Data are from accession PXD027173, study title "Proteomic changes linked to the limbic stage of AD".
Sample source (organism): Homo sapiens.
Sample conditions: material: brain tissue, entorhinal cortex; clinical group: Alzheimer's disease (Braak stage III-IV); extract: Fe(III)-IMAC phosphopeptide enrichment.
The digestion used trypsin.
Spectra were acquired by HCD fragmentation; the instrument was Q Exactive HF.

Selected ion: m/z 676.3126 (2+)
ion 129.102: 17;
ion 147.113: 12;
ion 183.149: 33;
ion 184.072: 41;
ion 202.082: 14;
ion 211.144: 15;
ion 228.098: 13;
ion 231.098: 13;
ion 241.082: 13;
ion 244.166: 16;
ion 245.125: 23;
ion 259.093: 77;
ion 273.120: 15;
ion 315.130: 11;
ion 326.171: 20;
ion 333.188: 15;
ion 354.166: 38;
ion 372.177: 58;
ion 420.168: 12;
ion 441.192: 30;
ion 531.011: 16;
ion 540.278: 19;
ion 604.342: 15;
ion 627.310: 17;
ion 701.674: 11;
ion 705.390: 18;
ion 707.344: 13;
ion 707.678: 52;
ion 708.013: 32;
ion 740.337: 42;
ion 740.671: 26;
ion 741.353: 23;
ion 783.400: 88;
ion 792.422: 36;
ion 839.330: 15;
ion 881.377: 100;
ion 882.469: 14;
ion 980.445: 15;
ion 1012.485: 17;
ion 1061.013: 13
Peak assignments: 129.102 [y1-H2O] | 147.113 [y1] | 231.098 [a2] | 241.082 [b2-H2O] | 259.093 [b2] | 354.166 [b3-H2O] | 372.177 [b3] | 441.192 [y7^2+] | 783.400 [y7-H3PO4] | 881.377 [y7] | 882.469 [y8-H3PO4] | 980.445 [y8]
Proposed peptides:
- EEIVPNS(+79.97)VEQK: 80%